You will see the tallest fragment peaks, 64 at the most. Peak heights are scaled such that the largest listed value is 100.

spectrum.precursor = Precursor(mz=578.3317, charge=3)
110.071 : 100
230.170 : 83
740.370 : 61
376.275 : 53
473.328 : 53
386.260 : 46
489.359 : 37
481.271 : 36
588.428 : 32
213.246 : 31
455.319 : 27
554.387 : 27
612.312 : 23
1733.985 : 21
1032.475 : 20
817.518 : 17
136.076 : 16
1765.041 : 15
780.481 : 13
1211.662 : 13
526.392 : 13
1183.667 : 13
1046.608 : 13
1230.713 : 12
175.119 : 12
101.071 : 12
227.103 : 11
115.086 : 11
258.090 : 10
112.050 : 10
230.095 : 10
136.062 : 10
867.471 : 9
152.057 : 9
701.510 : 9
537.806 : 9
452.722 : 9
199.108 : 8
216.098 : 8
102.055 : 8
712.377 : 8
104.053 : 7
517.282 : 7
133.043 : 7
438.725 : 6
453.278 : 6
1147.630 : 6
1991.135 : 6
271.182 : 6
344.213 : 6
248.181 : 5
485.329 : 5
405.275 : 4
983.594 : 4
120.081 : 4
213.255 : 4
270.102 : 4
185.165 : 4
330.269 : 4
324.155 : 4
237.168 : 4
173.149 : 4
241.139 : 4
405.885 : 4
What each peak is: imm Q (101.071); imm E (102.055); imm M (104.053); imm H (110.071); imm Y (136.076); tag ion (230.170); b2(2+) (241.139); b1 (344.213); y1 (376.275); a2 (453.278); b2 (481.271); y2 (489.359); y3 (588.428); b3 (612.312); y4 (701.510); a4 (712.377); b4 (740.370); b6 (1032.475)
Sequence: (+229.16)-NHMQYEIVIK(+229.16) 99%
Modified residues: a TMT 6/10/11-plex tag on the N-terminus and a TMT 6/10/11-plex tag on K10
Chemical formula: C73[13C]8H131N17[15N]2O20S
Calculated monoisotopic mass: 1731.9748 Da
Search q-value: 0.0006
Protein: Inter-alpha-trypsin inhibitor heavy chain H1 (ITIH1, P19827)
Protein positions: 171-180
Neutral mass: 1731.973 Da

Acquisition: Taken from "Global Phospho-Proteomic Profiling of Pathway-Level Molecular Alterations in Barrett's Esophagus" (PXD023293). Sample from Homo sapiens. Protease used: trypsin. Instrument: Q Exactive HF-X. Charge deconvolution was applied to those fragments whose charge was readable.